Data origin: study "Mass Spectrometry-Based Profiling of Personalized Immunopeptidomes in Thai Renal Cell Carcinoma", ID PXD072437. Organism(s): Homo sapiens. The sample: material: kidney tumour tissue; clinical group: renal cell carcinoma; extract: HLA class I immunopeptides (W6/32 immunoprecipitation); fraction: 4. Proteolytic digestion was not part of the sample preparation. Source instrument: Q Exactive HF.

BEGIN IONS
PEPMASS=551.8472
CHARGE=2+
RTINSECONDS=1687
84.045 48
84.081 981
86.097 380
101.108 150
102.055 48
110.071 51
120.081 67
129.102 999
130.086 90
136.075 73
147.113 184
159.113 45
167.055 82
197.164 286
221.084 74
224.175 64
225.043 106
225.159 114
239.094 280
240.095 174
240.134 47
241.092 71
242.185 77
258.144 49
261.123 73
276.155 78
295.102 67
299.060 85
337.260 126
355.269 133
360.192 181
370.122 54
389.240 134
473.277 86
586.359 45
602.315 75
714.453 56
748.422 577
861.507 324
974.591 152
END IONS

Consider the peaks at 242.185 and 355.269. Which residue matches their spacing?
The two peaks differ by 113.084; this matches leucine or isoleucine (L/I), residue mass 113.084.

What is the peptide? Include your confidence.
{"KLLPYVLEK": "99%"}

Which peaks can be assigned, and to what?
y1-H2O 129.10
Imm-K-NH3 84.08
y6 748.42
Imm-L/I 86.10
y7 861.51
y1 147.11
PYV internal 360.19
y8 974.59
a1 101.11
y3 389.24
b3 355.27
b3-H2O 337.26
b2-NH3 225.16
y1-NH3 130.09
LPYV internal 473.28
y2 276.16
b2 242.19
PYVLE internal 602.32
PY internal 261.12
Imm-Y 136.08
b2-H2O 224.18
b6 714.45
y2-H2O 258.14
Imm-E-H2O 84.05
Imm-E 102.06